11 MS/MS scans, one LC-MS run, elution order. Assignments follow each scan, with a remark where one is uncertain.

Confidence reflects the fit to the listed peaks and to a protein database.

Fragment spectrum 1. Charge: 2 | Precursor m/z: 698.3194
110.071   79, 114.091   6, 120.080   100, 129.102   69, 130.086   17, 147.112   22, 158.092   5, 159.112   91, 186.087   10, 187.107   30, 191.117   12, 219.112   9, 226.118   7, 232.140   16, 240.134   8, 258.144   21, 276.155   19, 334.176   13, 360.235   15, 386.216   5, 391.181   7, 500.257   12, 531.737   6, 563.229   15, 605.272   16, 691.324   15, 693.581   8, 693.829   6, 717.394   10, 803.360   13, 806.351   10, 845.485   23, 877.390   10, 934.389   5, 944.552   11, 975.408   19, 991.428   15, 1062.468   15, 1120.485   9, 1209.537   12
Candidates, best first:
* SVFANADKGDDEK - almost certain
Peak identities:
120.080 → immonium F
159.112 → a2+
129.102 → y1-H2O+
187.107 → b2+
147.112 → y1+
258.144 → y2-H2O+
276.155 → y2+
130.086 → y1-NH3+
605.272 → y11++
991.428 → y9+
691.324 → y6+
1062.468 → y10+
563.229 → y5+
334.176 → b3+
1209.537 → y11+
191.117 → internal-FA-CO
186.087 → internal-AN
877.390 → y8+
806.351 → y7+
219.112 → internal-FA
1120.485 → b11+
391.181 → y3+
531.737 → y10++
158.092 → internal-AN-CO

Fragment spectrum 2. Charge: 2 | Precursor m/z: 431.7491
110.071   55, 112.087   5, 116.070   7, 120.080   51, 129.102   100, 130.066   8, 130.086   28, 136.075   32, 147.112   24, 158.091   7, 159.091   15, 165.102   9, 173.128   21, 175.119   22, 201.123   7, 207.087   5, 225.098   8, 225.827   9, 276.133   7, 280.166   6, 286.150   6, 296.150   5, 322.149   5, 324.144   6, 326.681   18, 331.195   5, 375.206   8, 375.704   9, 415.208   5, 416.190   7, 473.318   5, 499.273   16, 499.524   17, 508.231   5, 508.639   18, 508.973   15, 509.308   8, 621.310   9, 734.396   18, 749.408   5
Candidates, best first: none found

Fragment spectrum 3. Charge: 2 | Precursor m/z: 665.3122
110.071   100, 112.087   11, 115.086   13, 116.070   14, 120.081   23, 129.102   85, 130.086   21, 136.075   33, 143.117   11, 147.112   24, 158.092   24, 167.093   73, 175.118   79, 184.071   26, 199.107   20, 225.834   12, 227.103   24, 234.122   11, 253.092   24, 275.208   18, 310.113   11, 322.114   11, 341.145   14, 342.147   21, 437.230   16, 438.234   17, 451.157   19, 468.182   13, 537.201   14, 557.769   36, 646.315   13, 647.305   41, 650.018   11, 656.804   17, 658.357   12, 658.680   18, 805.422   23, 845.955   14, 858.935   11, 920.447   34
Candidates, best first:
* NTH(cam)DSEMLGLR - about even
Peak identities:
110.071 → immonium H
175.118 → y1+
557.769 → y9++
920.447 → y8+
158.092 → y1-NH3+
805.422 → y7+
656.804 → precursor-NH3++
112.087 → immonium R-NH3

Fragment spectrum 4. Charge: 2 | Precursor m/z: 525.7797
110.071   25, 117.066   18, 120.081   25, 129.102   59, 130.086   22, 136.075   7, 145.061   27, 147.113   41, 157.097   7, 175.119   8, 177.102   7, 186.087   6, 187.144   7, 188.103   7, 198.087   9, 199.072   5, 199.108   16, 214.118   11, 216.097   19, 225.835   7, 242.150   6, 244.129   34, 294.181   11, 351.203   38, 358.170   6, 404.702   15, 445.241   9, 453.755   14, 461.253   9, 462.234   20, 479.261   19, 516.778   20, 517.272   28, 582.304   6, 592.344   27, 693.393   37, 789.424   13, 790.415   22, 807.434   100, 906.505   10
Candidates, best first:
* SGVNTLQGFK - almost certain
Peak identities:
807.434 → y7+
129.102 → y1-H2O+
147.113 → y1+
351.203 → y3+
693.393 → y6+
244.129 → b3+
517.272 → precursor-NH3++
145.061 → b2+
592.344 → y5+
120.081 → immonium F
790.415 → y7-NH3+
130.086 → y1-NH3+
516.778 → precursor-H2O++
462.234 → y4-NH3+
479.261 → y4+
216.097 → internal-NT
117.066 → a2+
453.755 → y8++
789.424 → y7-H2O+
294.181 → y2+
214.118 → internal-VN
906.505 → y8+
198.087 → internal-NT-H2O
461.253 → y4-H2O+
445.241 → y8-NH3++
188.103 → internal-NT-CO
157.097 → internal-GV
186.087 → internal-QG
358.170 → b4+
242.150 → internal-LQ

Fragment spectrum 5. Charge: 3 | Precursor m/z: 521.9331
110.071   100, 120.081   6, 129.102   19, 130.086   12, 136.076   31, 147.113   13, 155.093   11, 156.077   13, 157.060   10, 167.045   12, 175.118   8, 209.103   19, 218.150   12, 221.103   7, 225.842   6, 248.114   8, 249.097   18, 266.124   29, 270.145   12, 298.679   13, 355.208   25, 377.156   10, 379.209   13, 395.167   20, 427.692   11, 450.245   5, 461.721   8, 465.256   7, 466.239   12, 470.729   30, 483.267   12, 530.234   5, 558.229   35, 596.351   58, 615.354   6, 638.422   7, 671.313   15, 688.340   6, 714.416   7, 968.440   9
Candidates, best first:
* HQEYLN(-nh3)SILQHAK - more likely than not
Peak identities:
110.071 → immonium H
596.351 → y5+
558.229 → b4+
136.076 → immonium Y
266.124 → b2+
355.208 → y3+
395.167 → b3+
209.103 → internal-HA
129.102 → y1-H2O+
249.097 → b2-NH3+
671.313 → b5+
298.679 → y5++
147.113 → y1+
379.209 → internal-LQH
466.239 → y4-NH3+
218.150 → y2+
483.267 → y4+
130.086 → y1-NH3+
377.156 → b3-H2O+
968.440 → b8+
248.114 → b2-H2O+
465.256 → y4-H2O+
530.234 → a4+
450.245 → internal-LQHA

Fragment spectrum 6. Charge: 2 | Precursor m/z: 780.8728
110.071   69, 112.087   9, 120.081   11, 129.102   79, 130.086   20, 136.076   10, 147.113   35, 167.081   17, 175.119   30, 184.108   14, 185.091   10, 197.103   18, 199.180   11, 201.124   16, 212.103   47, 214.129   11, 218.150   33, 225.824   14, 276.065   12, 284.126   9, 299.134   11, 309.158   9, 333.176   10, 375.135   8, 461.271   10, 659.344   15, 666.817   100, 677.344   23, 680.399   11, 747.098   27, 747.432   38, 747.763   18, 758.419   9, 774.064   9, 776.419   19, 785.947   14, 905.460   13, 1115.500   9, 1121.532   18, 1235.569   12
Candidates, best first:
* LDPNSEEVSEKDAK - almost certain
Peak identities:
666.817 → y12++
129.102 → y1-H2O+
147.113 → y1+
218.150 → y2+
677.344 → y6+
130.086 → y1-NH3+
776.419 → y7+
1121.532 → y10+
201.124 → a2+
905.460 → y8+
1235.569 → y11+
299.134 → internal-PNS
333.176 → y3+
461.271 → y4+

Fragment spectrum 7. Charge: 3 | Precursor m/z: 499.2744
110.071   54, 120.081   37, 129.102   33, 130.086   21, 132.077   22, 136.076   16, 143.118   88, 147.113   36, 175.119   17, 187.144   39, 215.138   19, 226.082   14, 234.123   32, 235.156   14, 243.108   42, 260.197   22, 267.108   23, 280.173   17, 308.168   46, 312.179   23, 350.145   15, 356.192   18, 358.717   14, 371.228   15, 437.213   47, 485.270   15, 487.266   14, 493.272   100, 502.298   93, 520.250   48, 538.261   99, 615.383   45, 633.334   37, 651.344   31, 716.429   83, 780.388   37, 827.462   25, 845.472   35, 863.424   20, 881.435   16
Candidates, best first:
* (cam)-IHETIETINQLK - about even
* IH(cam)ETIETINQLK - less likely
These differ only in where the modification sits.
Peak identities for the first candidate:
493.272 → precursor-H2O+++
538.261 → b4+
502.298 → y4+
143.118 → a1+
716.429 → y6+
110.071 → immonium H
520.250 → b4-H2O+
437.213 → b3+
308.168 → b2+
615.383 → y5+
243.108 → internal-NQ
187.144 → internal-TI-CO
780.388 → b6+
633.334 → b5-H2O+
147.113 → y1+
845.472 → y7+
129.102 → y1-H2O+
651.344 → b5+
827.462 → y7-H2O+
267.108 → internal-HE
260.197 → y2+
130.086 → y1-NH3+
863.424 → b7-H2O+
215.138 → internal-TI
356.192 → internal-INQ
280.173 → a2+
881.435 → b7+
485.270 → y4-NH3+
371.228 → y3-NH3+
358.717 → y6++

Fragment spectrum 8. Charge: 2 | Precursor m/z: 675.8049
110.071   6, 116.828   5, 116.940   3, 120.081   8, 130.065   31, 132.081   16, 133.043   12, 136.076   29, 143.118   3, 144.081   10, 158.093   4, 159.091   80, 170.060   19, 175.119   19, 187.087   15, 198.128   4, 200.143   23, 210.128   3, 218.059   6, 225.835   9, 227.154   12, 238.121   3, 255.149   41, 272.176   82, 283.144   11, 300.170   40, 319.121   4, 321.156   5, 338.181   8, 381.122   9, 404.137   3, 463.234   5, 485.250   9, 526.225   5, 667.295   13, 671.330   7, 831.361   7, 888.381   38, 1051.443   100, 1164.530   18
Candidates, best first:
* WLYGC(cam)WFYR - almost certain
Peak identities:
1051.443 → y7+
272.176 → a2+
159.091 → immonium W
300.170 → b2+
888.381 → y6+
136.076 → immonium Y
175.119 → y1+
1164.530 → y8+
667.295 → precursor-NH3++
133.043 → immonium C(cam)
381.122 → internal-YGC(cam)
485.250 → y3+
338.181 → y2+
120.081 → immonium F
831.361 → y5+
671.330 → y4+
218.059 → internal-GC(cam)
526.225 → y7++
463.234 → b3+
321.156 → y2-NH3+
158.093 → y1-NH3+
404.137 → internal-GC(cam)W

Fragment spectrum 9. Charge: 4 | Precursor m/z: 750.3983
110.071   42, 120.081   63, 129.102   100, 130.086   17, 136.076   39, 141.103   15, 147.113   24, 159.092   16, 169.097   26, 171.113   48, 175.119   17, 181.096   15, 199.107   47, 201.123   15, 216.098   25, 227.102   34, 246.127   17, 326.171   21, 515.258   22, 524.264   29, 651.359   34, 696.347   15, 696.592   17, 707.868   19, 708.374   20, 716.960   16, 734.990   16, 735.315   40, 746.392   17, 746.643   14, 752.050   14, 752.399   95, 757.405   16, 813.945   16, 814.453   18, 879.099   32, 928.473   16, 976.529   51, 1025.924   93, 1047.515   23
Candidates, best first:
* PAVIHENASQPEVLVPIRLDMEIDGQK - about even
Peak identities:
129.102 → y1-H2O+
976.529 → y17++
110.071 → immonium H
651.359 → y17+++
524.264 → b10++
169.097 → b2+
147.113 → y1+
1047.515 → b10+
515.258 → b10-H2O++
326.171 → internal-PEV
708.374 → y25++++
707.868 → y12++
814.453 → y14++ isotope
130.086 → y1-NH3+
757.405 → y13++
813.945 → y14++
141.103 → a2+

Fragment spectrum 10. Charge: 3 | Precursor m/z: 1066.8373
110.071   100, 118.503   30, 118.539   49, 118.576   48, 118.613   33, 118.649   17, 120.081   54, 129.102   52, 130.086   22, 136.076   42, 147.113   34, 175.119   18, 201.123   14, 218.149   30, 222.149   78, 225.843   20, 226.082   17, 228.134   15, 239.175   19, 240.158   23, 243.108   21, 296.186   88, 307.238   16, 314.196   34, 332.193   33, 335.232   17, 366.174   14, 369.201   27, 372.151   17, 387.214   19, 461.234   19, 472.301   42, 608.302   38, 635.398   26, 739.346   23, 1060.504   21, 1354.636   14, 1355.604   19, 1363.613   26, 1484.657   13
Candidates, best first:
* TKLKNQEYETLDHLEC(cam)DLN(deam)LMFENAK isolated at M+1 - highly likely
Peak identities:
110.071 → immonium H
120.081 → immonium F
129.102 → y1-H2O+
136.076 → immonium Y
608.302 → y5+
147.113 → y1+
332.193 → y3+
218.149 → y2+
739.346 → y6+
130.086 → y1-NH3+
1060.504 → precursor-H2O+++
461.234 → y4+
1355.604 → y11+
372.151 → internal-NQE
201.123 → y2-NH3+
366.174 → internal-LDH

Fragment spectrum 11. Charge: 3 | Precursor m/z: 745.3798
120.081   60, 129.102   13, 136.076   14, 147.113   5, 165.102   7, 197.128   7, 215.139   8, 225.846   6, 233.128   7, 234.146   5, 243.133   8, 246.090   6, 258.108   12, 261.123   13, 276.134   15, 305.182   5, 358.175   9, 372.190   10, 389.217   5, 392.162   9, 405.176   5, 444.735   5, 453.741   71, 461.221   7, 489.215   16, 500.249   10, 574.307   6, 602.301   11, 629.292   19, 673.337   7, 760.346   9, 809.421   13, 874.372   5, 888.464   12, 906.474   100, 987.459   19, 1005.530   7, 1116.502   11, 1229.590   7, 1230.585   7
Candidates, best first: unknown

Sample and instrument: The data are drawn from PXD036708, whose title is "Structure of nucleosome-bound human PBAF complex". The sample material stems from Homo sapiens. Sample conditions: strain: Expi293F; material: purified recombinant PBAF complex bound to acetylated nucleosome; treatment: DSS cross-linking with ADP-BeF3. The digestion used trypsin. Spectra were acquired by HCD fragmentation; the instrument was Q Exactive.